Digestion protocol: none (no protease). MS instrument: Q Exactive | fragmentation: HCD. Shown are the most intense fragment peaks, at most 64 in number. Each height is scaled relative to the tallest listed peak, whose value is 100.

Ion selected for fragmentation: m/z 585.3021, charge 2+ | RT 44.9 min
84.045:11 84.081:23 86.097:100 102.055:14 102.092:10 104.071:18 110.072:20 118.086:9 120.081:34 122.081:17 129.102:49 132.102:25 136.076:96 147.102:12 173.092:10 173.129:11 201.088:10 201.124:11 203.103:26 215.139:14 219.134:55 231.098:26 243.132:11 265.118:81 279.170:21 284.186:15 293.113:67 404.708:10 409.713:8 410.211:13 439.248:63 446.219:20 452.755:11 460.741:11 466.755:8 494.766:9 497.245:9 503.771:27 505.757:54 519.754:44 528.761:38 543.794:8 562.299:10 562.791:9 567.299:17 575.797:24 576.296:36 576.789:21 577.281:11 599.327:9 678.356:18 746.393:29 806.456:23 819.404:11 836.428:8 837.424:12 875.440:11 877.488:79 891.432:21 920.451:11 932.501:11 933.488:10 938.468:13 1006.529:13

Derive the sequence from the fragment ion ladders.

With m/z 585.3021 and charge 2+, the precursor has a neutral mass of 1168.590 Da.

The y series is read from the C-terminus and starts from water plus a proton (19.018):
y1 132.102: +113.084 = L/I
y2 279.170: +147.068 = F
y(n) 678.356: +399.186 = a gap, left open
y(n) 806.456: +128.100 = K
y(n) 877.488: +71.032 = A
y(n) 1006.529: +129.041 = E
Last y -> MH+ (whole peptide): 163.07 = Y

Series: b; read from: N-terminus; start: a proton (1.007):
b2 293.113: +292.106 = a gap that may be E + Y (this step gives no order)
b(n) 891.432: +598.319 = a gap, left open
MH+ - H2O - last b ion: 260.15 = a gap that may be F + L/I (this step gives no order)

Combined: YEAK<399.186>FL. These steps give only the mass of each gap. I and L are not distinguished.

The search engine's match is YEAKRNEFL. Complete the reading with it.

Gap 399.186 -> RNE (399.187)
Total: 1168.588 Da calculated, 1168.590 Da from the precursor.

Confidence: almost certain
Ion assignments: 132.102: y1 | 279.170: y2 | 678.356: y5 | 806.456: y6 | 877.488: y7 | 439.248: y7++ | 1006.529: y8 | 503.771: y8++ | 293.113: b2 | 891.432: b7 | 446.219: b7++ | 519.754: b8++ | 494.766: y8-H2O++ | 265.118: a2 | 576.296: precursor-H2O++ | 576.789: precursor-NH3++ | 173.092: EA-CO internal | 201.088: EA internal | 84.045: imm. E-H2O | 84.081: imm. K-NH3 | 86.097: imm. L/I | 102.055: imm. E | 120.081: imm. F | 136.076: imm. Y